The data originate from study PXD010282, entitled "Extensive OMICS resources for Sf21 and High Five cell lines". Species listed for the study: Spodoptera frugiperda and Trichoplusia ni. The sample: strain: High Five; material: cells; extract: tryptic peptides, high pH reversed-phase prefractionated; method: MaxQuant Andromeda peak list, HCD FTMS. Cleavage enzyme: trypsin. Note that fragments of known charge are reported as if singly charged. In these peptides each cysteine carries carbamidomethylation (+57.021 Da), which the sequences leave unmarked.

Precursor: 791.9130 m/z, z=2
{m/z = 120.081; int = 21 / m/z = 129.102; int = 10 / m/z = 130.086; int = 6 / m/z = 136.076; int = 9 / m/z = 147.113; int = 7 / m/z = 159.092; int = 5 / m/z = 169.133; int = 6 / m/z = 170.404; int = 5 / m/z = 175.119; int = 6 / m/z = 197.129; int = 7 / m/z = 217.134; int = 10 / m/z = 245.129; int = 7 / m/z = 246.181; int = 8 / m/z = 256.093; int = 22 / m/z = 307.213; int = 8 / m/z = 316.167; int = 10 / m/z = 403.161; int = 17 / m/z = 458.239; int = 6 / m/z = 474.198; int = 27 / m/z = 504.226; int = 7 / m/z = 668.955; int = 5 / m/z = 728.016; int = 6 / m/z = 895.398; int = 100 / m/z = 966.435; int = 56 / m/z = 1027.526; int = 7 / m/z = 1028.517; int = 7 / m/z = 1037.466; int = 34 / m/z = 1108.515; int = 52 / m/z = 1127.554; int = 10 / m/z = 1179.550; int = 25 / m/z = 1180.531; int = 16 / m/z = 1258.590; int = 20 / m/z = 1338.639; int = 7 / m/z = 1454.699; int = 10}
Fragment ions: 147.113 y1+ +K, 246.181 y2+ +V, 1127.554 y9+, 1258.590 y10+ +M, 1454.699 y12+ +PV, 1027.526 b9+, 129.102 y1-H2O+, 130.086 y1-NH3+, 307.213 b3-H2O+, 120.081 imm. F, 136.076 imm. Y
Match: KPVMVDVEEYFVK
Chance of being right: 0.99
Modifications: none; Elemental formula: C74H115N15O21S; Calculated monoisotopic mass: 1581.8113 Da; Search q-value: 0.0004; Precursor neutral mass: 1581.811 Da; Order taken from the database: P2-V3, V5-E9, Y10-F11